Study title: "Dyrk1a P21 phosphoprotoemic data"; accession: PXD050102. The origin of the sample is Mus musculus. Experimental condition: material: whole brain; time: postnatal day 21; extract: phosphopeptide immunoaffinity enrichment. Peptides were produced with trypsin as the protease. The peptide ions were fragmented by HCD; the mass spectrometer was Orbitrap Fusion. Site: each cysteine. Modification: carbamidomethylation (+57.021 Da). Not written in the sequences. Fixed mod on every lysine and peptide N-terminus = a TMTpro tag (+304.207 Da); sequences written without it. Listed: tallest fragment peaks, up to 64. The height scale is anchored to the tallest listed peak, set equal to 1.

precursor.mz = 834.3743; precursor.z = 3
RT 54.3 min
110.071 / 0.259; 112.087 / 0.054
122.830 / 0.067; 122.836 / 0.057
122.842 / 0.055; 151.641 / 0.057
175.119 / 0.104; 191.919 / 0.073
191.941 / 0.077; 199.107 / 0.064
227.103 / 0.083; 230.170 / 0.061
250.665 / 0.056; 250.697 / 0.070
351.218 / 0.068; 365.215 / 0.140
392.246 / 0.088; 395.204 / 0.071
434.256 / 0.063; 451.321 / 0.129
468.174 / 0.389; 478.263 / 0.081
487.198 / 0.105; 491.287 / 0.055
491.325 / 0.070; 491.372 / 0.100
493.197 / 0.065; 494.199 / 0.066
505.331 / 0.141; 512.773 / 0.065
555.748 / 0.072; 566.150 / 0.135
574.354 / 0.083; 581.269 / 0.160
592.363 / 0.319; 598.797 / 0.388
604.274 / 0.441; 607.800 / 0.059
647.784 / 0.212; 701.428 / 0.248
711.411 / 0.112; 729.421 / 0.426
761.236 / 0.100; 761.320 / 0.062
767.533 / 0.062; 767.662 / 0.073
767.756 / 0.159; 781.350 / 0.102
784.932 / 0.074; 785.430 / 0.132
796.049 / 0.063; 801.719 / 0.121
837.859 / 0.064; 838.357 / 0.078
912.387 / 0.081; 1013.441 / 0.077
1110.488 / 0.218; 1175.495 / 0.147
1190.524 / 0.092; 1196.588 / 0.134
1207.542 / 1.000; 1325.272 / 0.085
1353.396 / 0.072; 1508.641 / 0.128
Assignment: SISHPES(ph)GDPPTMAEGEGYR
Chance of being right: 99%
Chemical formula: C96[13C]7H159N26[15N]2O40PS
Calculated mass: 2500.0902 Da
Mass error: +4.3 ppm
Taxon: Mus musculus
Measured neutral mass: 2500.101 Da
Order not shown by the fragments: P5-E6, S7-D9, A14-E15, G16-E17, G18-Y19
Peak identities: 110.071 immonium H | 112.087 immonium R-NH3 | 175.119 y1 | 199.107 internal-PT | 227.103 internal-PE | 365.215 b4++ | 392.246 b1 | 395.204 y3 | 478.263 b6++ | 505.331 b2 | 512.773 b7-H3PO4++ | 555.748 y10++ | 566.150 internal-PES(ph)GD | 574.354 b3-H2O | 581.269 y5 | 592.363 b3 | 598.797 b9-H3PO4++ | 604.274 y11++ | 647.784 b9++ | 701.428 a4 | 711.411 b4-H2O | 729.421 b4 | 781.350 y7 | 801.719 precursor-H3PO4+++ | 837.859 y16-H3PO4++ | 838.357 y16-H3PO4++ 13C | 912.387 y8 | 1013.441 y9 | 1110.488 y10 | 1190.524 y11-NH3 | 1196.588 b9-H3PO4 | 1207.542 y11